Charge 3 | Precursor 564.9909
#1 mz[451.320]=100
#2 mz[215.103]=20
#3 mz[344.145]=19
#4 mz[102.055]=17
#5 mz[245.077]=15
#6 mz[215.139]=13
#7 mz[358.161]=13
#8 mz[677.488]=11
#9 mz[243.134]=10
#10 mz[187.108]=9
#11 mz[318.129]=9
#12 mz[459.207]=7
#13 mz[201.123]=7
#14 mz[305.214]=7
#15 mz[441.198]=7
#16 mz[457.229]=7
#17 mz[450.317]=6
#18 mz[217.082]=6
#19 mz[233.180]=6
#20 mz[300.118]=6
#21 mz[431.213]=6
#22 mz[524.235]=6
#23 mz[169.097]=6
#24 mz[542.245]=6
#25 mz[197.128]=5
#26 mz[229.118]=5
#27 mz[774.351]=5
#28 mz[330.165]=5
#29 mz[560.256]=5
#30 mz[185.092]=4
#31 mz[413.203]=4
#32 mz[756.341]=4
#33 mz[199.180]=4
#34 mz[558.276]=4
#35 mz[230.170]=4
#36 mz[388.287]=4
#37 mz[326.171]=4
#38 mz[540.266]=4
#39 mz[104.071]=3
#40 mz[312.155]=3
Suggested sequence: VDELTTDLEILK(tmtpro) [99%]
Mods: a TMTpro tag on K12 | Calculated mass: 1691.9518 Da | Precursor error: -0.5 ppm | Matched intensity: 82% | Cleavages seen: 7 of 11 | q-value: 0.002 | Source protein: Dynactin subunit 1 (DCTN1, Q14203) | Position in protein: 332-343 | Neutral mass: 1691.951 Da | Order not fixed by the main ion series: V1-D2, T6-D7, L8-E9
Marked peaks: y1 = 451.320; y3 = 677.488; b2 = 215.103; b3 = 344.145; b4 = 457.229; b5 = 558.276; b7 = 774.351; b5-H2O = 540.266; b7-H2O = 756.341; a2 = 187.108; internal-LT-H2O = 197.128; internal-DL-CO = 201.123; internal-LT = 215.139; internal-TD = 217.082; internal-DL = 229.118; internal-EL = 243.134; internal-DE = 245.077; internal-TTD-H2O = 300.118; internal-TDL-H2O = 312.155; internal-TTD = 318.129; internal-TDL = 330.165; internal-DEL = 358.161; internal-LTTD = 431.213; internal-DELT = 459.207; imm(E) = 102.055; whole tag = 305.214

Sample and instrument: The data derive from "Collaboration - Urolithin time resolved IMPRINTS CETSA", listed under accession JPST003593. The sample was prepared from Homo sapiens. Sample conditions: strain: HEK293; material: cells; fraction: 2. Proteins were digested with trypsin. Acquired on Q Exactive with HCD.